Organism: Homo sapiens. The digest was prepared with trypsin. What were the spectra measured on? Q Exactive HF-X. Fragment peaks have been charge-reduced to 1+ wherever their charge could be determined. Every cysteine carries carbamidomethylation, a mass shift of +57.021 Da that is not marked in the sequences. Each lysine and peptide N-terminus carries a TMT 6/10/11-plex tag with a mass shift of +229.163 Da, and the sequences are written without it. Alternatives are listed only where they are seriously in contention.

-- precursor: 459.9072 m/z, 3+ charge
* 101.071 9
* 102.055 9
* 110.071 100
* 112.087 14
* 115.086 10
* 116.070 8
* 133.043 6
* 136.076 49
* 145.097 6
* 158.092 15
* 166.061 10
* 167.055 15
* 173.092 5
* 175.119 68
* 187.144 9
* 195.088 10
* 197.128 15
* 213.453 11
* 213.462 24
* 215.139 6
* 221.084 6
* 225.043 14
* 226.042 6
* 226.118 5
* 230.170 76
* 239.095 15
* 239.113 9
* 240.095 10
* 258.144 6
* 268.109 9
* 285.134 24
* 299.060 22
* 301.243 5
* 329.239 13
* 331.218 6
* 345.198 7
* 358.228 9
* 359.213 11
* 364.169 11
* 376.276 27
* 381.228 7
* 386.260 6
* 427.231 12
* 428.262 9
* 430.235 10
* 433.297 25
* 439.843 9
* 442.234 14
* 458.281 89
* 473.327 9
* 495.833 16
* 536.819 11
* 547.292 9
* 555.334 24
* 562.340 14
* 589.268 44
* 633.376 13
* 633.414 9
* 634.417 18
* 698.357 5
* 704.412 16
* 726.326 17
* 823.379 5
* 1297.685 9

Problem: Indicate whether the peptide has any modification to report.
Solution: No, none to report.

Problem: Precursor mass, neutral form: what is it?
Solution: 1376.700 Da, where the mass equals 3 times (m/z − 1.00728).

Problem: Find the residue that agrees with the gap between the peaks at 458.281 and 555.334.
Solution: The separation is 97.053, consistent with proline (P) at residue mass 97.053.

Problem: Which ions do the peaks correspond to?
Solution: 110.071: immonium H | 458.281: b2 | 230.170: intact tag | 175.119: y1 | 589.268: y5 | 555.334: b3 | 726.326: y6 | 158.092: y1-NH3 | 112.087: immonium R-NH3 | 329.239: b1 | 102.055: immonium E | 823.379: y7 | 301.243: a1

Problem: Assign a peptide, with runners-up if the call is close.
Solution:
#1 VEPPHENGNR	very strong

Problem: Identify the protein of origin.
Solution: Serine/threonine-protein phosphatase 6 regulatory subunit 2 (PPP6R2, O75170), residues 417 to 426.

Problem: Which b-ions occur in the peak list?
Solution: b1, b2 and b3.

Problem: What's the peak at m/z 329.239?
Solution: m/z 329.239 corresponds to b1, i.e. the first residue (V), charge 1+.